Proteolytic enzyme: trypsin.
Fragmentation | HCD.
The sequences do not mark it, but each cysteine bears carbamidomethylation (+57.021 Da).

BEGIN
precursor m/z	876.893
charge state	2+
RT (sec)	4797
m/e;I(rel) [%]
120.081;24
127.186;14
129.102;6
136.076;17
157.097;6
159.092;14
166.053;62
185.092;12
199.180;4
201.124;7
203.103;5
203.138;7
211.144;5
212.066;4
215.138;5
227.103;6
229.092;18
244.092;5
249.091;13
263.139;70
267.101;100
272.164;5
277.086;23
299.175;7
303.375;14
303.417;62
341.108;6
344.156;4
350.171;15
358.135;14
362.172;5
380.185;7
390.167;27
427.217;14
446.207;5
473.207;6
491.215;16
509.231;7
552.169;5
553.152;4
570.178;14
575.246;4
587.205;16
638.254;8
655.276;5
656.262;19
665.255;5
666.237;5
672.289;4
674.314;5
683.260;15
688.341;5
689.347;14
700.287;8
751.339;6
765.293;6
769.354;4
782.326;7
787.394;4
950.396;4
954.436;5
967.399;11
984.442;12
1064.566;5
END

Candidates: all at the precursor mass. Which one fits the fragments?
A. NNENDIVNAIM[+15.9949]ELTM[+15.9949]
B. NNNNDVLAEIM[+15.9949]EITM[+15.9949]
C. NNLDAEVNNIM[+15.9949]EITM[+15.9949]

A, namely NNENDIVNAIM[+15.9949]ELTM[+15.9949].

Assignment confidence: confident
Assignments: 267.10 -> y2; 166.05 -> y1; 390.17 -> internal IM[+15.9949]E; 277.09 -> internal M[+15.9949]E; 656.26 -> y5; 229.09 -> b2; 587.21 -> b5; 491.22 -> y4-H2O; 683.26 -> b6-NH3; 570.18 -> b5-NH3; 358.14 -> b3; 249.09 -> y2-H2O; 984.44 -> b9; 967.40 -> b9-NH3; 700.29 -> b6; 638.25 -> y5-H2O; 782.33 -> b7-NH3; 509.23 -> y4; 380.19 -> y3; 751.34 -> y6-H2O; 341.11 -> b3-NH3; 244.09 -> internal NE; 362.17 -> y3-H2O; 954.44 -> y8; 446.21 -> internal NAIM[+15.9949]; 203.10 -> y2-CH4SO; 215.14 -> internal LT; 212.07 -> b2-NH3; 769.35 -> y6